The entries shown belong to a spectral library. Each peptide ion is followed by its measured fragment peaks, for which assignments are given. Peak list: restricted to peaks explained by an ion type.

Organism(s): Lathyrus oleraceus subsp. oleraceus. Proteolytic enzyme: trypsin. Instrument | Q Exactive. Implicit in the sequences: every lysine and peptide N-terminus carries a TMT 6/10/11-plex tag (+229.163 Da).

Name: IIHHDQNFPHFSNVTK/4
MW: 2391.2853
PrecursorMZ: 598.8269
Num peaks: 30
110.072 782 immonium H
120.081 430 immonium F
202.082 36 int. SN
207.123 154 int. PH-28
230.170 999 cleaved tag
235.119 91 int. PH
244.093 58 int. DQ
253.093 71 int. HD
315.259 254 a_1
343.254 626 b_1
358.135 41 int. DQN
376.275 348 y_1
456.338 328 b_2
477.323 415 y_2
495.195 41 int. HDQN
565.403 107 a_3
576.391 66 y_3
593.397 357 b_3
690.434 80 y_4
777.468 177 y_5
845.483 335 b_5
924.535 80 y_6
973.544 192 b_6
1059.589 98 a_7
1070.567 88 b_7-17
1087.583 836 b_7
1206.657 305 a_8
1216.634 58 b_8-18
1234.651 539 b_8
1331.708 69 b_9
Conf.: confident

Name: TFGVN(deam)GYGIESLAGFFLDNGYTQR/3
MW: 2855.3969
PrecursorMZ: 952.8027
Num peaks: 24
112.087 65 immonium R-17
120.081 999 immonium F
136.075 517 immonium Y
158.092 91 y_1-17
175.119 392 y_1
230.170 489 cleaved tag
331.218 56 b_1
404.223 66 y_3
535.308 174 b_3
606.381 91 a_4
622.289 85 y_10-17^2+
634.376 341 b_4
738.353 281 y_6
749.403 283 b_5
806.424 252 b_6
853.379 110 y_7
941.495 105 a_7
966.463 151 y_8
969.492 167 b_7
1026.506 530 b_8
1113.535 73 y_9
1139.595 117 b_9
1337.660 85 b_11-18
1388.653 59 y_12
Conf.: confident

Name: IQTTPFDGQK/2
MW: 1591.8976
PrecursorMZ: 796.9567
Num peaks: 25
230.170 999 cleaved tag
315.259 239 a_1
343.254 313 b_1
360.154 53 int. PFD
376.275 149 y_1
443.319 46 a_2
471.313 265 b_2
504.335 22 y_2
544.364 77 a_3
554.351 39 b_3-18
561.355 469 y_3
572.360 196 b_3
645.415 74 a_4
655.399 48 b_4-18
673.409 180 b_4
676.382 87 y_4
787.946 19 precursor-18^2+
823.451 30 y_5
920.504 273 y_6
1021.551 51 y_7
1032.554 112 b_7
1122.600 30 y_8
1233.634 32 y_9-17
1250.657 25 y_9
1592.902 148 precursor
Conf.: confident

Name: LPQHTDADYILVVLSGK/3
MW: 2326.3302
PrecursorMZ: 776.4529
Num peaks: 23
110.072 92 immonium H
136.075 73 immonium Y
230.170 444 cleaved tag
343.254 67 b_1
358.228 349 y_5-17^2+
376.275 310 y_1
433.297 144 y_2
520.329 202 y_3
568.365 135 b_3
633.413 395 y_4
705.426 119 b_4
732.481 93 y_5
806.471 85 b_5
831.549 34 y_6
903.489 53 b_6-18
921.498 237 b_6
992.535 96 b_7
1089.553 190 b_8-18
1107.565 999 b_8
1242.630 259 a_9
1270.628 333 b_9
1355.715 34 a_10
1383.707 76 b_10
Conf.: confident

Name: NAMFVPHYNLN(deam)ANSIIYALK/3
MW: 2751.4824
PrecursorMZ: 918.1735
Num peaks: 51
110.072 107 immonium H
120.081 67 immonium F
136.076 73 immonium Y
202.082 14 int. NS
207.124 175 int. PH-28
228.134 18 int. NL
230.170 220 cleaved tag
235.119 266 int. PH
273.133 25 int. HY-28
277.156 17 int. IY
278.113 39 int. YN
301.129 29 int. HY
315.166 23 int. NSI
316.218 24 a_1
344.213 84 b_1
376.275 240 y_1
387.255 50 a_2
398.182 28 int. PHY
415.173 17 int. HYN
415.250 177 b_2
489.360 183 y_2
512.225 38 int. PHYN
518.295 46 a_3
546.291 459 b_3
560.397 179 y_3
625.310 29 int. PHYNL
665.364 143 a_4
693.359 931 b_4
723.460 237 y_4
740.336 50 int. PHYNLN(deam)
764.432 107 a_5
792.427 999 b_5
836.544 136 y_5
889.480 37 b_6
949.630 33 y_6
998.541 88 a_7
1026.541 263 b_7
1036.661 37 y_7
1150.701 21 y_8
1161.607 55 a_8
1189.608 65 b_8
1221.744 14 y_9
1275.652 26 a_9
1303.642 169 b_9
1416.730 40 b_10
1514.736 15 b_11-17
1531.753 123 b_11
1602.798 39 b_12
1716.834 36 b_13
1785.851 35 b_14-18
1803.867 22 b_14
Conf.: confident